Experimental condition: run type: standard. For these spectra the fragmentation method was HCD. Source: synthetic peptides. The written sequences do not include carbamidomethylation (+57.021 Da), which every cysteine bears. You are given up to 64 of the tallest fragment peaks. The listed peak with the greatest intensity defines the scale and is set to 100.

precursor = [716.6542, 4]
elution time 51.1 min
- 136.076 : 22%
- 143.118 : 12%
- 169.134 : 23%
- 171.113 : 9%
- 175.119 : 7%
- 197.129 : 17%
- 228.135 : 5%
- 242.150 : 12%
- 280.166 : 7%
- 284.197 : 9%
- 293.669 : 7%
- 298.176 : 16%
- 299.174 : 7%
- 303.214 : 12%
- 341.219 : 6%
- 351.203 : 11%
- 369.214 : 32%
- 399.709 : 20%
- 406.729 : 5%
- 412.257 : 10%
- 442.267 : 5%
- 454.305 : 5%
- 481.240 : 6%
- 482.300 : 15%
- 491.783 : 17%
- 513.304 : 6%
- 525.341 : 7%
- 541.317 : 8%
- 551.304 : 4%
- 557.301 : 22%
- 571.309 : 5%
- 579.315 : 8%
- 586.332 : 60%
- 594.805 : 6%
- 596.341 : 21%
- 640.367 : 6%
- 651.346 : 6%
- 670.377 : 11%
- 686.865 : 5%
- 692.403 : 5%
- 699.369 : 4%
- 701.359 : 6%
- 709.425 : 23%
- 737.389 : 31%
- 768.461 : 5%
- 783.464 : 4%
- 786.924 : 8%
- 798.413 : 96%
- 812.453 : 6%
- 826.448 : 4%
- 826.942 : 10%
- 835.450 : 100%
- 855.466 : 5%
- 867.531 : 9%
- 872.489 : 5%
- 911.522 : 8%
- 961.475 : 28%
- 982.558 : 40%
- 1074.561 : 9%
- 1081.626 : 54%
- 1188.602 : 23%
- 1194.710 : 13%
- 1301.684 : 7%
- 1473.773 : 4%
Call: GILQLDKVDVIPVTAINLYPDGPEKR, probability 99%
Chemical formula: C130H215N33O39 | Theoretical neutral mass: 2862.5855 Da | Cleavages seen: 22 of 25 | Precursor neutral mass: 2862.588 Da | Order not fixed by the main ion series: G1-I2, G22-E24
Fragment ions: 136.076: imm(Y), 143.118: a2, 169.134: int PV-CO, 171.113: b2, 175.119: y1, 197.129: int PV, 228.135: int IN, 242.150: int LQ, 280.166: int PVT-H2O, 284.197: b3, 293.669: y5²⁺, 298.176: int PVT, 299.174: int AIN, 303.214: y2, 341.219: int INL, 369.214: int PVTA, 399.709: y7²⁺, 412.257: b4, 442.267: int KVDV, 481.240: y8²⁺, 482.300: int PVTAI, 491.783: b9²⁺, 525.341: b5, 541.317: b10²⁺, 557.301: y15³⁺, 586.332: y5, 594.805: y10²⁺, 596.341: int PVTAIN, 640.367: b6, 651.346: y11²⁺, 686.865: y12²⁺, 701.359: y6, 737.389: y13²⁺, 768.461: b7, 786.924: y14²⁺, 798.413: y7, 826.448: y15-H2O²⁺, 826.942: y15-NH3²⁺, 835.450: y15²⁺, 867.531: b8, 961.475: y8, 982.558: b9, 1074.561: y9, 1081.626: b10, 1188.602: y10, 1194.710: b11, 1301.684: y11, 1473.773: y13